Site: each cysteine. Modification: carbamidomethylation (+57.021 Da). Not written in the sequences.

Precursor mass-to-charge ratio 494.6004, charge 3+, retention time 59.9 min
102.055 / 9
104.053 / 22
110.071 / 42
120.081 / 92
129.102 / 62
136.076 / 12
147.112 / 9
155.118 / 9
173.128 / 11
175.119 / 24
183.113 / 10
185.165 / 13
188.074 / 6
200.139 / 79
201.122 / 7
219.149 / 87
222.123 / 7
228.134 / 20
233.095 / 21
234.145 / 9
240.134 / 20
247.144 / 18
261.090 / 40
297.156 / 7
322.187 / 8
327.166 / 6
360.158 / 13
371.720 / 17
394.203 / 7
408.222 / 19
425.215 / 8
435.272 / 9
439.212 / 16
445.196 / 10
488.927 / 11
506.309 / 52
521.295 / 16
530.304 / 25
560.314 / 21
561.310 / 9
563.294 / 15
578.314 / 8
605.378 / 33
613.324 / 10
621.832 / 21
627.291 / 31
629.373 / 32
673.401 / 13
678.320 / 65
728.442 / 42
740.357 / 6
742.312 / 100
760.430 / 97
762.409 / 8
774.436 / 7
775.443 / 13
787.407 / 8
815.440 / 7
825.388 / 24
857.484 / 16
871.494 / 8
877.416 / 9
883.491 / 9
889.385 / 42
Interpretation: [Gln->pyro-Glu]-QKSNGLEHVALFR (prob. 99%)
PTMs: cyclisation to pyroglutamate on the N-terminus
Calculated mass: 1480.7787 Da
Bonds covered: 9 of 12
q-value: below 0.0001
From protein: Riboflavin biosynthesis protein RibBA (ribBA, A0A6N2X9U1)
Protein's organism: Bacteroides intestinalis
Labelled peaks:
102.055 / 9 [immonium E]
104.053 / 22 [?]
110.071 / 42 [immonium H]
120.081 / 92 [immonium F]
129.102 / 62 [?]
136.076 / 12 [?]
147.112 / 9 [?]
155.118 / 9 [?]
173.128 / 11 [?]
175.119 / 24 [y1]
183.113 / 10 [?]
185.165 / 13 [?]
188.074 / 6 [?]
200.139 / 79 [?]
201.122 / 7 [?]
219.149 / 87 [?]
222.123 / 7 [b2-H2O]
228.134 / 20 [?]
233.095 / 21 [?]
234.145 / 9 [?]
240.134 / 20 [b2]
247.144 / 18 [?]
261.090 / 40 [?]
297.156 / 7 [b6-H2O^2]
322.187 / 8 [y2]
327.166 / 6 [b3]
360.158 / 13 [?]
371.720 / 17 [y6^2]
394.203 / 7 [?]
408.222 / 19 [?]
425.215 / 8 [?]
435.272 / 9 [y3]
439.212 / 16 [b8^2]
445.196 / 10 [?]
488.927 / 11 [prec-NH3^3]
506.309 / 52 [y4]
521.295 / 16 [y9^2]
530.304 / 25 [?]
560.314 / 21 [?]
561.310 / 9 [?]
563.294 / 15 [?]
578.314 / 8 [y10^2]
605.378 / 33 [y5]
613.324 / 10 [y11-NH3^2]
621.832 / 21 [y11^2]
627.291 / 31 [?]
629.373 / 32 [?]
673.401 / 13 [?]
678.320 / 65 [?]
728.442 / 42 [?]
740.357 / 6 [b7]
742.312 / 100 [?]
760.430 / 97 [?]
762.409 / 8 [?]
774.436 / 7 [?]
775.443 / 13 [?]
787.407 / 8 [?]
815.440 / 7 [?]
825.388 / 24 [?]
857.484 / 16 [?]
871.494 / 8 [?]
877.416 / 9 [b8]
883.491 / 9 [?]
889.385 / 42 [?]
Another precursor seems to contribute: MEVVNALGR, charge 2, m/z 494.76; its peaks: 261.090: b2, 360.158: b3, 530.304: y5, 629.373: y6, 728.442: y7, 857.484: y8

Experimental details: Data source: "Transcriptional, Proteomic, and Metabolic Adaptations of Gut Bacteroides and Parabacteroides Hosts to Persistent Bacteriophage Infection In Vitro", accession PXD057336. The study asks how gut Bacteroides and Parabacteroides hosts adapt to persistent phage infection (crAss-like and other phages), allowing phage and host to coexist. Four phage-host pairs were serially co-cultured with phage, or without phage as controls, for 5 days in FAB medium, with 4 biological replicates each. Cell pellets and culture supernatants were collected at mid-log phase on day 5 for proteomics. Proteins were subjected to digestion with trypsin. Fragment spectra were generated by HCD and measured on Orbitrap Exploris 480.